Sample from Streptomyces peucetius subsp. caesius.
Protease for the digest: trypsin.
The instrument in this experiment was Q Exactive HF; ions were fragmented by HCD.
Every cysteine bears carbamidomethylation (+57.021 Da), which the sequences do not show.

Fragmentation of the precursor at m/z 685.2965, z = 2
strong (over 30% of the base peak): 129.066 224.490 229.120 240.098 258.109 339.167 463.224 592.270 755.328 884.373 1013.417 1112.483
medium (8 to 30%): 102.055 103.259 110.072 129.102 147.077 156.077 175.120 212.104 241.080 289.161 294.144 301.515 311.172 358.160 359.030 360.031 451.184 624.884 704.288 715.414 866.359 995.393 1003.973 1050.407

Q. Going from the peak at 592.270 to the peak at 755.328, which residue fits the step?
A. The step is 163.058; tyrosine (Y) has residue mass 163.063 and matches it.

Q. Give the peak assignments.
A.
175.12 y1 +R
289.16 y3 +GG
463.22 y5 +SS
592.27 y6 +E
755.33 y7 +Y
884.37 y8 +E
1013.42 y9 +E
1112.48 y10 +V
258.11 b2 +EQ
866.36 y8-H2O
995.39 y9-H2O
240.10 b2-H2O
241.08 b2-NH3
339.17 b3-H2O
102.06 a1
229.12 internal VE
358.16 internal VEE

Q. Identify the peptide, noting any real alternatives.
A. EQVEEYESSGGR [secure]